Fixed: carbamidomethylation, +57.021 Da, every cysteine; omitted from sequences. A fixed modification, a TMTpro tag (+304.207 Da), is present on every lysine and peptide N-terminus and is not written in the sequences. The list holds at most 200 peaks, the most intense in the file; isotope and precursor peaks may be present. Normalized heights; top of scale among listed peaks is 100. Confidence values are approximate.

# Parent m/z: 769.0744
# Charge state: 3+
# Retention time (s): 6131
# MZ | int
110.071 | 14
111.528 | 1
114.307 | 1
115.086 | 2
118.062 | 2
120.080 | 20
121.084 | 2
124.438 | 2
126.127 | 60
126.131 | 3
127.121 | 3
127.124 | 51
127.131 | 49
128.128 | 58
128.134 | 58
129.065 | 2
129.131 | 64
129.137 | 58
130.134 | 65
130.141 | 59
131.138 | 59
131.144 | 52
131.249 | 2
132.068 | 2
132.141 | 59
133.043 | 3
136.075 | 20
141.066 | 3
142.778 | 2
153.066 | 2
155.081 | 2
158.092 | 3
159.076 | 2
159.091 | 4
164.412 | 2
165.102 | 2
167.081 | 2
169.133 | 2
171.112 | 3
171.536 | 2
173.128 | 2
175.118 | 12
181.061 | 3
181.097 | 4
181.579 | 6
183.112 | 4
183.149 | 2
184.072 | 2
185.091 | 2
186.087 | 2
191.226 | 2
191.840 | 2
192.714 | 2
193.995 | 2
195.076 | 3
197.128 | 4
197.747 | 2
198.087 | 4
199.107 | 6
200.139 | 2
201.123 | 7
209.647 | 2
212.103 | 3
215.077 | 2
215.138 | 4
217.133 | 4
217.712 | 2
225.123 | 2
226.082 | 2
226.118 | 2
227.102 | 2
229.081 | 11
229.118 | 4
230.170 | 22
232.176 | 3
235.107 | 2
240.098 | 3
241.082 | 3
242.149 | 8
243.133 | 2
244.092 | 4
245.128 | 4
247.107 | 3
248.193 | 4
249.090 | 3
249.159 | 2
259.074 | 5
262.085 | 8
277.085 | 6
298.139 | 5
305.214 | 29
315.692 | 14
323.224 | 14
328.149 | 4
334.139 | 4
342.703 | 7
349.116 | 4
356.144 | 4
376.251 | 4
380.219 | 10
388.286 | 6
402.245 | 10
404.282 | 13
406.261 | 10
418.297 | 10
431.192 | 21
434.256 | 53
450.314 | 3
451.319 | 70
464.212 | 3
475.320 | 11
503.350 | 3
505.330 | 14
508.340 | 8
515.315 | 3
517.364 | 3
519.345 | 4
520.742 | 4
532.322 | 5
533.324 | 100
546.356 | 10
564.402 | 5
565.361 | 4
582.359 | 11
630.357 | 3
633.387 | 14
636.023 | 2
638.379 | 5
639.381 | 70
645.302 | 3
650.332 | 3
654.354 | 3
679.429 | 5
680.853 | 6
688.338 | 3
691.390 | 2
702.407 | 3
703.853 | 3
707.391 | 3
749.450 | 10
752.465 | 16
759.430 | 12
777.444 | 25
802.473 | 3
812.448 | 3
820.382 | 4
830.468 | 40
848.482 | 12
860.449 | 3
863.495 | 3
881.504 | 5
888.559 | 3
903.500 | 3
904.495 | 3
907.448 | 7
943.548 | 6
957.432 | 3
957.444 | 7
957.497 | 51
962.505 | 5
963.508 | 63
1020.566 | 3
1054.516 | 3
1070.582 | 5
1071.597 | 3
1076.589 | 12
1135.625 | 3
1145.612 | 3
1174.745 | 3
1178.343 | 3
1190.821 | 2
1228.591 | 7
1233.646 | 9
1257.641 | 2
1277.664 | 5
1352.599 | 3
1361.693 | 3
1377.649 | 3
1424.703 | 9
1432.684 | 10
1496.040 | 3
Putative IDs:
1) EVPFADLSNM[+15.9949]EIGMK, very high, 99%
Calculated mass: 2304.1991 Da
Intensity explained: 70%
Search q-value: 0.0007
Organism: Mus musculus
Precursor neutral mass: 2304.201 Da
Order not fixed by the main ion series: P3-F4, S8-N9
Peaks accounted for:
- imm. F, 120.08
- imm. F M+1, 121.08
- tag reporter, 126.13
- tag reporter, 126.13
- tag reporter, 127.12
- tag reporter, 127.12
- tag reporter, 127.13
- tag reporter, 128.13
- tag reporter, 128.13
- tag reporter, 129.13
- tag reporter, 129.14
- tag reporter, 130.13
- tag reporter, 130.14
- tag reporter, 131.14
- tag reporter, 131.14
- tag reporter, 132.14
- VP-CO internal, 169.13
- IG internal, 171.11
- LS-CO internal, 173.13
- LS-H2O internal, 183.11
- VP internal, 197.13
- LS internal, 201.12
- EI-CO internal, 215.14
- PF-CO internal, 217.13
- EI-H2O internal, 225.12
- DL internal, 229.12
- EI internal, 243.13
- PF internal, 245.13
- M[+15.9949]E-CO internal, 249.09
- M[+15.9949]E-H2O internal, 259.07
- NM[+15.9949] internal, 262.09
- M[+15.9949]E internal, 277.09
- cleaved tag, 305.21
- FAD internal, 334.14
- SNM[+15.9949] internal, 349.12
- a1, 406.26
- PFAD internal, 431.19
- b1, 434.26
- y1, 451.32
- a2, 505.33
- b2-H2O, 515.32
- b2, 533.32
- y2, 582.36
- y3, 639.38
- a4, 749.45
- y4, 752.47
- b4-H2O, 759.43
- b4, 777.44
- b5-H2O, 830.47
- b5, 848.48
- y5-H2O, 863.50
- y5, 881.50
- b6, 963.51
- b7, 1076.59
- b8-H2O, 1145.61
- b9, 1277.66
- b10, 1424.70

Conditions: The sample was taken from Mus musculus. Conditions of this sample: material: chondrocytes; extract: total protein (unenriched); fraction: 03. Digestion was done with trypsin. MS instrument: Orbitrap Fusion Lumos.